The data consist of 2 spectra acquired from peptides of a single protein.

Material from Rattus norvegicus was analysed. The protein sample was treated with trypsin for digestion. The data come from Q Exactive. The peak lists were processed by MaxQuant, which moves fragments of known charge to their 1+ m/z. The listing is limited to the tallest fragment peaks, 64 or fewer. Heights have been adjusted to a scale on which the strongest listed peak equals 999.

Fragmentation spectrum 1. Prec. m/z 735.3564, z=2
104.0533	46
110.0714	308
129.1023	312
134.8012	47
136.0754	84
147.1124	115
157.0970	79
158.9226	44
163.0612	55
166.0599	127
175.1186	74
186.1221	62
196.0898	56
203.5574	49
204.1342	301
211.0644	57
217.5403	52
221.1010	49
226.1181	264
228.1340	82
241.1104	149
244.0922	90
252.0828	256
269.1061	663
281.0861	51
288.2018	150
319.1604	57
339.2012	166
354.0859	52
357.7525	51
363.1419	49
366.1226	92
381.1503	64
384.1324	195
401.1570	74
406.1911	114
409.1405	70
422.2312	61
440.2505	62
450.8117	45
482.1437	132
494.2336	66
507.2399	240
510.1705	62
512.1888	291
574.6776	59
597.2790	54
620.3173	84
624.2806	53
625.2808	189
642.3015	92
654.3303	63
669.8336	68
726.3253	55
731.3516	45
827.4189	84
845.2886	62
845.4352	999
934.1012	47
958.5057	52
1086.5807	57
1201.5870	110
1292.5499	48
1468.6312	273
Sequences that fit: {"MHN[Deamidated]QIPQITSDGK": "99%"}
Annotation:
104.0533: immonium M
110.0714: immonium H
129.1023: y(1)-18
147.1124: y(1)
186.1221: y(2)-18
204.1342: y(2)
226.1181: internal-PQ
241.1104: a(2)
244.0922: internal-N[Deamidated]Q
269.1061: b(2)
319.1604: y(3)
339.2012: internal-QIP
366.1226: b(3)-18
381.1503: internal-HN[Deamidated]Q
384.1324: b(3)
406.1911: y(4)
440.2505: internal-PQIT
494.2336: internal-HN[Deamidated]QI
507.2399: y(5)
512.1888: b(4)
597.2790: a(5)
620.3173: y(6)
625.2808: b(5)
669.8336: y(12)^2+
731.3516: y(7)-17
827.4189: y(8)-18
845.4352: y(8)
958.5057: y(9)
1086.5807: y(10)
1201.5870: y(11)

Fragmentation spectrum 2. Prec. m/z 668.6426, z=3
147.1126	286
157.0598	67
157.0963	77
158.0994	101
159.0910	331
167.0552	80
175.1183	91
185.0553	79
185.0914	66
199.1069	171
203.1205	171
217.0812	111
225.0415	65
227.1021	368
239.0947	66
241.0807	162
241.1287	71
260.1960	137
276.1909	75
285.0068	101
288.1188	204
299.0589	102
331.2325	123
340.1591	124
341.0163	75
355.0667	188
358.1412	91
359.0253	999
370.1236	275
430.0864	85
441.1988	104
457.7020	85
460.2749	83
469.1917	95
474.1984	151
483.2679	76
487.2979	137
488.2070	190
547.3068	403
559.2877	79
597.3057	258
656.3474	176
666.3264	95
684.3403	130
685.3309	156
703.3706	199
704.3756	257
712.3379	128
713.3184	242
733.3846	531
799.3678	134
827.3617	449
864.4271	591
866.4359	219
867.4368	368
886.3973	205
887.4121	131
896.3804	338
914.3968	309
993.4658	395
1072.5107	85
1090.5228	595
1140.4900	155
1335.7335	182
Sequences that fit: {"DN[Deamidated]TRPGANSPEMWSEAIK": "90%"}
Annotation:
147.1126: y(1)
157.0963: internal-SP-28
159.0910: immonium W
185.0914: internal-SP
199.1069: internal-PE-28
217.0812: internal-N[Deamidated]T
227.1021: internal-PE
260.1960: y(2)
288.1188: internal-SEA
331.2325: y(3)
340.1591: internal-PGAN
358.1412: internal-PEM
457.7020: b(9)^2+
460.2749: y(4)
474.1984: internal-WSEA
488.2070: b(4)
547.3068: y(5)
713.3184: b(7)
733.3846: y(6)
799.3678: a(8)
827.3617: b(8)
864.4271: y(7)
886.3973: a(9)
896.3804: b(9)-18
914.3968: b(9)
993.4658: y(8)
1072.5107: y(9)-18
1090.5228: y(9)
1140.4900: b(11)

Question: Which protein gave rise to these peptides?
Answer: ATP-dependent RNA helicase DDX1 (Ddx1, Q641Y8).

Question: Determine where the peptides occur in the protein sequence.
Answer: MHNQIPQITSDGK (387-399), DNTRPGANSPEMWSEAIK (473-490).

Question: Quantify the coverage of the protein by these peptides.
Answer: They cover 4% of the protein, 31 of its 740 residues.